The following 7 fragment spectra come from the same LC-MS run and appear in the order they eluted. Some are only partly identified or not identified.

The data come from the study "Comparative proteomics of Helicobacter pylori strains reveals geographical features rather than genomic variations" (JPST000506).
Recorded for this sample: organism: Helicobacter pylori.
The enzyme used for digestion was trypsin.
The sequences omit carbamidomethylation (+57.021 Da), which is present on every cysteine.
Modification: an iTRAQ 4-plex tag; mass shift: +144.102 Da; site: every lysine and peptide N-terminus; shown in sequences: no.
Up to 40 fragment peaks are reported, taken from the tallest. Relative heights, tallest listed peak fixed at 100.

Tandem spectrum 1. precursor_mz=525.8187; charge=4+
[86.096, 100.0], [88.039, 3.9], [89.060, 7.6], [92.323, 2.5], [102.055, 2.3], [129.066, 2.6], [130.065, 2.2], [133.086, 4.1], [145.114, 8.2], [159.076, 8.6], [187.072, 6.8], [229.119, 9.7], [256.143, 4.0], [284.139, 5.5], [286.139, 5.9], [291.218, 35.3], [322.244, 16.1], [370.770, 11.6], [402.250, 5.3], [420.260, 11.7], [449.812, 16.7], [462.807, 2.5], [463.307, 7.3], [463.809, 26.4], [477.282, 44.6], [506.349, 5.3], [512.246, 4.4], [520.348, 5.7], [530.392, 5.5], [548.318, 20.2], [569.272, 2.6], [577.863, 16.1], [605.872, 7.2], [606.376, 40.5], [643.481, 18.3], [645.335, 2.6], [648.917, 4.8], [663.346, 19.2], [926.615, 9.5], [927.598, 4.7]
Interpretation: KLLPWIDGLLDAGEK (confidence 0.99)
Fragment annotation:
ion	m/z
immonium L/I	86.10
immonium D	88.04
immonium E	102.06
int. AG	129.07
int. DA-CO	159.08
int. DA	187.07
int. ID	229.12
int. PW	284.14
int. IDG	286.14
y1	291.22
b3(2+)	322.24
b4(2+)	370.77
y2-H2O	402.25
y2	420.26
b5(2+)	463.81
y3	477.28
b6(2+)	520.35
b2	530.39
y4	548.32
int. PWIDG	569.27
b7(2+)	577.86
b8(2+)	606.38
b3	643.48
y5-H2O	645.34
y5	663.35
b5	926.62

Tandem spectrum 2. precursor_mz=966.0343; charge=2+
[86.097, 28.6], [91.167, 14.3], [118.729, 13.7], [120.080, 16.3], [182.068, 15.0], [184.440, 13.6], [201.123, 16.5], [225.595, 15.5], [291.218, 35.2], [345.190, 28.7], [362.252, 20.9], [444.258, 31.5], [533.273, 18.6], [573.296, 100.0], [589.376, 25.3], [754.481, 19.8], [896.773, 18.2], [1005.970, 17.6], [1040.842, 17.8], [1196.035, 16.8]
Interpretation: AEVEVADELLENLAK (confidence 0.90)
Fragment annotation:
ion	m/z
immonium L/I	86.10
y1	291.22
b2	345.19
y2	362.25
b3	444.26
b4	573.30
y4	589.38

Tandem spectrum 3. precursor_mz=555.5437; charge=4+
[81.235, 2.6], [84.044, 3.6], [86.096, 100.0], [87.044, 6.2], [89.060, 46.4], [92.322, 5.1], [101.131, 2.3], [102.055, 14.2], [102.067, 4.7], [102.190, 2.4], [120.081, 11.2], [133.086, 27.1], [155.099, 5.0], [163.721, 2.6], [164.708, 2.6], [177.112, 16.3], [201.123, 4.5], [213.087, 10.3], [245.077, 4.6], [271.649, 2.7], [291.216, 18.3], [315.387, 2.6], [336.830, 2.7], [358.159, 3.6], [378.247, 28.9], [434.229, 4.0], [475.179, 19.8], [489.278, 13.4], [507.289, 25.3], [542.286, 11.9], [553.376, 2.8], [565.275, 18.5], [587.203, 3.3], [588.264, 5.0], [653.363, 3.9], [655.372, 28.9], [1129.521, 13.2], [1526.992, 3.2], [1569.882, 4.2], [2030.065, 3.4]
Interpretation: HLM(ox)LPDFDLLEDIESK (confidence 0.85)
Fragment annotation:
ion	m/z
immonium E-H2O	84.04
immonium L/I	86.10
immonium E	102.06
immonium F	120.08
int. PD	213.09
int. ED	245.08
b3(2+)	271.65
y1	291.22
int. LED	358.16
y2	378.25
b6(2+)	434.23
int. PDFD	475.18
y3-H2O	489.28
y3	507.29
b3	542.29
b8(2+)	565.28
int. PDFDL	588.26
b4	655.37

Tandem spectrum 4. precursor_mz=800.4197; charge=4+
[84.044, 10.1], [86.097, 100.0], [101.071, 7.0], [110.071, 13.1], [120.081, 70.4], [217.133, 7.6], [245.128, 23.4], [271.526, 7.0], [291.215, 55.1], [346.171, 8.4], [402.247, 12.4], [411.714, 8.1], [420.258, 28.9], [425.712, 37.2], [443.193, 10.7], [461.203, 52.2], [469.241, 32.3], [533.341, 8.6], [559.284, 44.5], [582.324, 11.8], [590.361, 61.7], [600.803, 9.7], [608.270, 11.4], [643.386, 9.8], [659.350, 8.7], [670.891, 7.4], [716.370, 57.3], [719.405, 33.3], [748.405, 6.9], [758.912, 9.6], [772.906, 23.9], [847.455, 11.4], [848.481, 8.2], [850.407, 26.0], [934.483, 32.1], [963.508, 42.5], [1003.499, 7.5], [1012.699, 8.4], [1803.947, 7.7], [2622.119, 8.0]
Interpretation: DGIEPGHIPGTVNIPFTDFLSQEGLEK (confidence 0.99)
Fragment annotation:
ion	m/z
immonium E-H2O	84.04
immonium L/I	86.10
immonium Q	101.07
immonium H	110.07
immonium F	120.08
int. PF-CO	217.13
int. PF	245.13
y1	291.22
a3	402.25
y2	420.26
b7(2+)	425.71
int. PFTD	461.20
int. PGTVN	469.24
y3	533.34
b4	559.28
int. PGTVNI	582.32
y4	590.36
b11-H2O(2+)	600.80
int. PFTDF	608.27
b12(2+)	659.35
b13(2+)	716.37
y5	719.41
b14(2+)	772.91
y6	847.46
b7	850.41
y7	934.48
b8	963.51

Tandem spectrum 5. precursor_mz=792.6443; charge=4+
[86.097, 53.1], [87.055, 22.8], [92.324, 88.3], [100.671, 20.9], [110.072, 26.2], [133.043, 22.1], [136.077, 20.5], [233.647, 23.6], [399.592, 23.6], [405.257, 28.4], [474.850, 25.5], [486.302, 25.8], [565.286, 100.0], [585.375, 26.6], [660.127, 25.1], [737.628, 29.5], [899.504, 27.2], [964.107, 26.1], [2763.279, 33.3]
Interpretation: ELVVNCCTEFIHLISSEANEICNK (confidence 0.60)
Fragment annotation:
ion	m/z
immonium L/I	86.10
immonium N	87.06
immonium H	110.07
immonium C(cam)	133.04
y2	405.26
b3	486.30
y3	565.29
b4	585.38
b22	2763.28

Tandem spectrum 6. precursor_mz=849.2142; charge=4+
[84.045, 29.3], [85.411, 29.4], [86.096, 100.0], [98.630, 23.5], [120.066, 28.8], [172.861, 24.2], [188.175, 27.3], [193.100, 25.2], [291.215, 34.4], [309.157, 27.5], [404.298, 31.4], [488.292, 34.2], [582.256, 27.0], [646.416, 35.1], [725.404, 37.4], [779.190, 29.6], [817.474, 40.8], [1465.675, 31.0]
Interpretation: LLIPERDPLEEIAESSPQTAANSAAELLK (confidence 0.60)
Fragment annotation:
ion	m/z
immonium E-H2O	84.05
immonium L/I	86.10
y1	291.22
y2	404.30
y4	646.42
b11(2+)	725.40
b13(2+)	817.47

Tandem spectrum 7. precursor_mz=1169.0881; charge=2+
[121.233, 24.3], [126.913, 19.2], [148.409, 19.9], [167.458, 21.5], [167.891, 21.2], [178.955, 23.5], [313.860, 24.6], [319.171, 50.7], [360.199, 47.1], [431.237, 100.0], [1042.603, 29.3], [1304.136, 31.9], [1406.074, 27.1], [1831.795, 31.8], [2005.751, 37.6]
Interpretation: SQAPLESSLDSLGDVFLDSGR (confidence 0.60)
Fragment annotation:
ion	m/z
y3	319.17
b2	360.20
b3	431.24